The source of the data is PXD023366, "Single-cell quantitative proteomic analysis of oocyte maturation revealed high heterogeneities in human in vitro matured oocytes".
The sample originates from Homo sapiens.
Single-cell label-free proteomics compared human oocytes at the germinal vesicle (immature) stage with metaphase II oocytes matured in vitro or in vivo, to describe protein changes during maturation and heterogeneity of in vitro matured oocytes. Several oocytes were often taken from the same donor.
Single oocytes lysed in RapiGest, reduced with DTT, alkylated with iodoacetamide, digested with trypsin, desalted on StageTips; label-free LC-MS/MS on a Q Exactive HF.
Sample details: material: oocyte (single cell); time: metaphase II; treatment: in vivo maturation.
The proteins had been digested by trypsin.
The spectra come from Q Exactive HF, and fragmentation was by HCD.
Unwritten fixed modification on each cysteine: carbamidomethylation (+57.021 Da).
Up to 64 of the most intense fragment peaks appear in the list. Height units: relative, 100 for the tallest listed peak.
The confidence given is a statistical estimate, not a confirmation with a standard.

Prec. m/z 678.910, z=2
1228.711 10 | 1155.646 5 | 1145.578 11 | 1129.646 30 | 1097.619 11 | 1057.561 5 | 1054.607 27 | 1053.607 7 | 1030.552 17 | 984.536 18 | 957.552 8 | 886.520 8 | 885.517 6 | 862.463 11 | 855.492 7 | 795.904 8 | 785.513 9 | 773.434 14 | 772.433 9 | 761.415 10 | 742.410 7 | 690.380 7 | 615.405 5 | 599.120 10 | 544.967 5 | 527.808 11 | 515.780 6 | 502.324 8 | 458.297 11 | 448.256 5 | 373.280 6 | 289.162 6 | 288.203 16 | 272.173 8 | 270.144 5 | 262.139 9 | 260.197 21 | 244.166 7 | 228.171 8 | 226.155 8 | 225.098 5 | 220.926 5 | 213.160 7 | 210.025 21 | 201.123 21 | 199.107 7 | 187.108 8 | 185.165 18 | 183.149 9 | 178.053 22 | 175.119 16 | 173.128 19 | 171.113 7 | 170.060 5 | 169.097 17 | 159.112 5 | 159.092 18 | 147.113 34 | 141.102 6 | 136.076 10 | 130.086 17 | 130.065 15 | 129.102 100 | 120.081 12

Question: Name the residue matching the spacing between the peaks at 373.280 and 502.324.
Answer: The spacing comes out at 129.044. That corresponds to glutamate (E), residue mass 129.043.

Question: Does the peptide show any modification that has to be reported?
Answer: No reportable modification.

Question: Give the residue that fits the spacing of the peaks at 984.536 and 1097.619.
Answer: The separation is 113.083, consistent with leucine or isoleucine (L/I) at residue mass 113.084.

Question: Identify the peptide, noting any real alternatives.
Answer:
* KVSEQGLIEILK (confidence 0.99)

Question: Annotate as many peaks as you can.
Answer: 129.102 (y1-H2O) | 130.086 (y1-NH3) | 147.113 (y1) | 228.171 (b2) | 260.197 (y2) | 373.280 (y3) | 502.324 (y4) | 615.405 (y5) | 742.410 (b7) | 785.513 (y7) | 855.492 (b8) | 984.536 (b9) | 1097.619 (b10) | 1129.646 (y10) | 1228.711 (y11)